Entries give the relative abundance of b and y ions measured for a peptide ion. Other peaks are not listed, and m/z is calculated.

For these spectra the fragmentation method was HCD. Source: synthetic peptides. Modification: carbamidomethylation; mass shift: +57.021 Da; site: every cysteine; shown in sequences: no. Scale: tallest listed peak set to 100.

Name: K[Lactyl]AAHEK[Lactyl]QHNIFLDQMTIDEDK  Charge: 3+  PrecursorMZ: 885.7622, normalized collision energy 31
147.113 <38.3>(y1) 272.160 <17.9>(b2) 343.198 <24.6>(b3) 391.182 <7.2>(y3) 506.209 <39.1>(y4)
537.770 <19.1>(b8(2+)) 594.791 <100.0>(b9(2+)) 609.299 <14.2>(b5) 619.293 <4.6>(y5) 651.333 <51.2>(b10(2+))
720.341 <29.1>(y6) 724.868 <15.1>(b11(2+)) 734.355 <4.3>(y12(2+)) 781.410 <12.3>(b12(2+)) 791.377 <13.9>(y13(2+))
809.415 <13.2>(b6) 838.923 <19.7>(b13(2+)) 851.382 <11.8>(y7) 902.952 <4.1>(b14(2+)) 937.474 <16.4>(b7)
968.473 <10.0>(b15(2+)) 979.440 <20.7>(y8) 1023.994 <7.1>(y16(2+)) 1074.533 <1.3>(b8) 1088.515 <1.1>(y17(2+))
1094.467 <14.7>(y9) 1157.044 <3.5>(y18(2+)) 1188.576 <0.6>(b9) 1192.563 <3.0>(y19(2+)) 1207.551 <15.6>(y10)
1228.082 <2.0>(y20(2+)) 1301.660 <1.4>(b10) 1354.620 <20.1>(y11) 1448.728 <5.7>(b11) 1846.864 <1.2>(y15)

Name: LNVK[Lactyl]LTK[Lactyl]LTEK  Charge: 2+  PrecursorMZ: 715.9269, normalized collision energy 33
147.113 <13.6>(y1) 228.134 <100.0>(b2) 276.155 <2.9>(y2) 327.203 <15.2>(b3) 371.229 <2.1>(b6(2+))
377.203 <19.9>(y3) 490.287 <16.3>(y4) 527.319 <6.6>(b4) 552.829 <7.1>(y8(2+)) 602.363 <7.9>(y9(2+))
640.403 <3.0>(b5) 690.403 <14.4>(y5) 791.451 <56.4>(y6) 904.535 <93.9>(y7) 1104.651 <64.4>(y8)
1203.719 <31.2>(y9) 1317.762 <4.7>(y10)

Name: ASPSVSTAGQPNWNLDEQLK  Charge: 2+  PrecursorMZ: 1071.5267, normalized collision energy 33
147.113 <7.0>(y1) 256.129 <2.7>(b3) 260.197 <4.3>(y2) 343.161 <10.3>(b4) 388.255 <4.8>(y3)
442.230 <5.8>(b5) 517.298 <14.9>(y4) 632.325 <21.6>(y5) 701.346 <6.7>(b8) 745.409 <12.5>(y6)
758.368 <3.2>(b9) 859.452 <16.1>(y7) 886.427 <6.3>(b10) 992.492 <3.6>(y18(2+)) 1045.531 <13.4>(y8)
1159.574 <3.9>(y9) 1256.627 <100.0>(y10) 1384.686 <3.5>(y11) 1441.707 <25.4>(y12) 1512.744 <11.4>(y13)
1613.792 <6.2>(y14) 1700.824 <11.0>(y15)

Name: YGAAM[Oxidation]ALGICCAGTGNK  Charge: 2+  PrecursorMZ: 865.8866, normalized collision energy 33
147.113 <37.8>(y1) 221.092 <69.1>(b2) 261.156 <22.0>(y2) 292.129 <98.6>(b3) 318.177 <30.2>(y3)
363.166 <91.0>(b4) 419.225 <64.6>(y4) 476.246 <100.0>(y5) 510.202 <29.2>(b5) 547.283 <53.0>(y6)
581.239 <37.1>(b6)

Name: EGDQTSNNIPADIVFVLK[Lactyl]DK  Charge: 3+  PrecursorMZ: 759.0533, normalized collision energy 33
147.113 <32.4>(y1) 262.140 <15.1>(y2) 430.157 <14.0>(b4) 462.256 <60.7>(y3) 575.340 <63.6>(y4)
674.408 <47.1>(y5) 821.477 <100.0>(y6) 846.322 <33.5>(b8) 920.545 <63.7>(y7) 959.406 <47.9>(b9)
1033.629 <22.2>(y8) 1148.656 <17.8>(y9) 1242.523 <21.1>(b12) 1316.746 <87.9>(y11)

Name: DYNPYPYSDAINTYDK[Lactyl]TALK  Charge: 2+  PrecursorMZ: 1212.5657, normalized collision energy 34
147.113 <27.2>(y1) 260.197 <23.7>(y2) 279.098 <91.2>(b2) 331.234 <27.9>(y3) 393.140 <100.0>(b3)
432.282 <36.3>(y4) 490.193 <58.3>(b4) 632.398 <27.2>(y5) 910.488 <30.5>(y7) 1011.536 <28.0>(y8)
1125.579 <37.5>(y9) 1238.663 <32.9>(y10) 1309.700 <31.8>(y11) 1511.759 <27.0>(y13)

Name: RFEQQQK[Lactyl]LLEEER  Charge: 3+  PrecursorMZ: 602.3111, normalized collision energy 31
175.119 <39.0>(y1) 304.162 <33.9>(y2) 338.169 <6.9>(y5(2+)) 345.172 <4.6>(b5(2+)) 409.201 <8.2>(b6(2+))
433.204 <40.1>(y3) 509.259 <46.1>(b7(2+)) 561.278 <29.4>(b4) 562.247 <52.4>(y4) 565.801 <1.8>(b8(2+))
622.828 <1.6>(y9(2+)) 675.331 <100.0>(y5) 686.857 <2.2>(y10(2+)) 686.865 <2.2>(b10(2+)) 689.337 <22.3>(b5)
788.415 <78.4>(y6) 817.395 <59.2>(b6) 988.531 <37.9>(y7) 1017.511 <18.8>(b7) 1116.589 <6.5>(y8)
1130.595 <5.0>(b8) 1243.679 <1.2>(b9)

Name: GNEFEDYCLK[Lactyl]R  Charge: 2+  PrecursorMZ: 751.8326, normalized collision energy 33
172.072 <100.0>(b2) 175.119 <55.1>(y1) 301.114 <71.5>(b3) 375.235 <39.0>(y2) 448.183 <5.5>(b4)
488.319 <36.7>(y3) 577.225 <2.9>(b5) 1055.483 <1.3>(y7)